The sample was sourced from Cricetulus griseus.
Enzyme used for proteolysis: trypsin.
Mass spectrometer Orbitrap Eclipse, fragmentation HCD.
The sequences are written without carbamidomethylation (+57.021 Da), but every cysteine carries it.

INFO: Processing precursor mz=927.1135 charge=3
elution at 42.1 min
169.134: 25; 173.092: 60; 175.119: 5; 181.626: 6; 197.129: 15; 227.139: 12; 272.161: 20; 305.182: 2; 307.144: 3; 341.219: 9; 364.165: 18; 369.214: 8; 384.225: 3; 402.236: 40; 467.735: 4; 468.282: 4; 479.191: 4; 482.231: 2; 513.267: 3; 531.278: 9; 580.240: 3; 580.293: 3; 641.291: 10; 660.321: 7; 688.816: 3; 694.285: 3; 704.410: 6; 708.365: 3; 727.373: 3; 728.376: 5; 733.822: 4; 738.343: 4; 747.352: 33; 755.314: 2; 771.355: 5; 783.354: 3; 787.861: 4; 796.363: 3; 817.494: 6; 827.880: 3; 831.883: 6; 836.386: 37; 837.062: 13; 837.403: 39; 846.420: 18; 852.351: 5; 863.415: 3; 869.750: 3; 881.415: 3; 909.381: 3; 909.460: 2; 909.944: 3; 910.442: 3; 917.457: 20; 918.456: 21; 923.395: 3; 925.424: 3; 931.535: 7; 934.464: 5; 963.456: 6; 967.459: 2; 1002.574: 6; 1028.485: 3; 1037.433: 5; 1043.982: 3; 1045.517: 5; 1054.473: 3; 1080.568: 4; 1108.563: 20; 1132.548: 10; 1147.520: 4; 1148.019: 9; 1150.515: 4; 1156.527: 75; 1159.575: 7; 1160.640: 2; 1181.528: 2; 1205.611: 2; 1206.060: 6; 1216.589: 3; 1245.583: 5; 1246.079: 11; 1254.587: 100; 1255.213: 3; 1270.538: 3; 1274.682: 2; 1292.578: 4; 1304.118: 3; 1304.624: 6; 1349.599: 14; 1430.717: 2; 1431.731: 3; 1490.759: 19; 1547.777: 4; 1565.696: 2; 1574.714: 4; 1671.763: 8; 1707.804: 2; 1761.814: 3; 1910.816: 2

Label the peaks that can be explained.
mz,ion
305.182,y3
402.236,y4
531.278,y5
660.321,y6
747.352,y7
846.420,y8
917.457,y9
1045.517,y10
1132.548,y11
1292.578,y12
1349.599,y13
1574.714,y15
787.861,y15^2
1671.763,y16
836.386,y16^2
1156.527,y21^2
1206.060,y22^2
1254.587,y23^2
1304.118,y24^2
869.750,y24^3
173.092,b2
272.161,b3
369.214,b4
468.282,b5
1108.563,b10
1205.611,b11
1430.717,b13
967.459,b18^2
384.225,y4-18
513.267,y5-18
1028.485,y10-17
827.880,y16-17^2
1147.520,y21-18^2
1148.019,y21-17^2
1245.583,y23-18^2
1246.079,y23-17^2
341.219,a4
1080.568,a10
169.134,int VP-28
197.129,int VP
641.291,int PEREE
708.365,int PVPERE
738.343,int PEREEP
918.456,y9 M+1
1304.624,y24^2 M+1
1431.731,b13 M+1

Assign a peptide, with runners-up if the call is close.
TAVPVPEREEPPQGCSQAVSEEPSAK
Match probability: 0.99